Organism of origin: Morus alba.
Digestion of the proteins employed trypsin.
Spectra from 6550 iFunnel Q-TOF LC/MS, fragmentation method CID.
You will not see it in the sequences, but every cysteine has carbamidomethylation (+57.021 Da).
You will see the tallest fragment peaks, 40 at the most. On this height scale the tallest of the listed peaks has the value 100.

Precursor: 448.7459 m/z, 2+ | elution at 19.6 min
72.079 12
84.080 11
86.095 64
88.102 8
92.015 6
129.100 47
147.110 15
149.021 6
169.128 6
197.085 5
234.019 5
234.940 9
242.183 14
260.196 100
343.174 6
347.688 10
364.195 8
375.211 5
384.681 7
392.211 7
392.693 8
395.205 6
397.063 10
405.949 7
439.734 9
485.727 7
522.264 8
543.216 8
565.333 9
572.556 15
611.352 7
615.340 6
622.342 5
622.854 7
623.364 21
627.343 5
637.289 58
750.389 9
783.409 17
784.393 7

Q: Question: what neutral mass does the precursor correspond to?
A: The expression (m/z − 1.00728) × 2 evaluates to 895.477 Da.

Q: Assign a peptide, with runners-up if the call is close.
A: IGDHVDIK
Estimated probability: 99%
Next best: n/a

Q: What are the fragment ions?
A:
| m/z | ion |
|---|---|
| 72.08 | immonium V |
| 84.08 | immonium K-NH3 |
| 86.10 | immonium L/I |
| 147.11 | y1 |
| 260.20 | y2 |
| 392.21 | y7²⁺ |
| 439.73 | precursor-H2O²⁺ |
| 522.26 | b5 |
| 611.35 | y5 |
| 637.29 | b6 |
| 750.39 | b7 |
| 783.41 | y7 |

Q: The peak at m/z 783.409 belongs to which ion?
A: m/z 783.409 = y7; the last 7 residues (GDHVDIK), charge 1+.

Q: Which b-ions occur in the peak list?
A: b5, b6 and b7.